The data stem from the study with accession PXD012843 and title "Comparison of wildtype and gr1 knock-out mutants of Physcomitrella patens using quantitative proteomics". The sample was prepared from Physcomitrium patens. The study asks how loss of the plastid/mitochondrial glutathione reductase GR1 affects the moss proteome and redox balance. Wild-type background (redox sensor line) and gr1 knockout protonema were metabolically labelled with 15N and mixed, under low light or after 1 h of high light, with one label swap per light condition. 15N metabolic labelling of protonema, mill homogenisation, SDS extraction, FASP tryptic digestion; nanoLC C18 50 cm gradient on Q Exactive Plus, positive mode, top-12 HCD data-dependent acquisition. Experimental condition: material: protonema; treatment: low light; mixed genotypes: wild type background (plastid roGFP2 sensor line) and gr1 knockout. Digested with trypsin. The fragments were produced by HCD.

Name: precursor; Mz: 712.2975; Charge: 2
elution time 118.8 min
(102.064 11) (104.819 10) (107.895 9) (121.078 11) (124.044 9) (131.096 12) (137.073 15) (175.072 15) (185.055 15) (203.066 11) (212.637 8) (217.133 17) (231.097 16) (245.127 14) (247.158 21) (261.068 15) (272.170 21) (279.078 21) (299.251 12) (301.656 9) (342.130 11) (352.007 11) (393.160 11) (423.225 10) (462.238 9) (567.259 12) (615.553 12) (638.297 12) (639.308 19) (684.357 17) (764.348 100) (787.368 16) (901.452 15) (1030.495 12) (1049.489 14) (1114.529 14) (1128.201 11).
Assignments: 423.23 [y3] | 764.35 [y6] | 1049.49 [y9] | 203.07 [b2] | 185.06 [b2-H2O] | 175.07 [a2] | 342.13 [int PDE]
Peptide call: DSDGDGIPDEFEK (confidence 90%)
Modifications: none; Chemical formula: C59H86N14O27; Monoisotopic mass: 1422.5787 Da; Precursor mass error: +1.2 ppm; Matched intensity: 31%; Backbone bonds with an ion: 4 of 12; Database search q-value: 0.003; Order taken from the database: D1-S2, D3-G4, D5-I7, P8-E10, F11-K13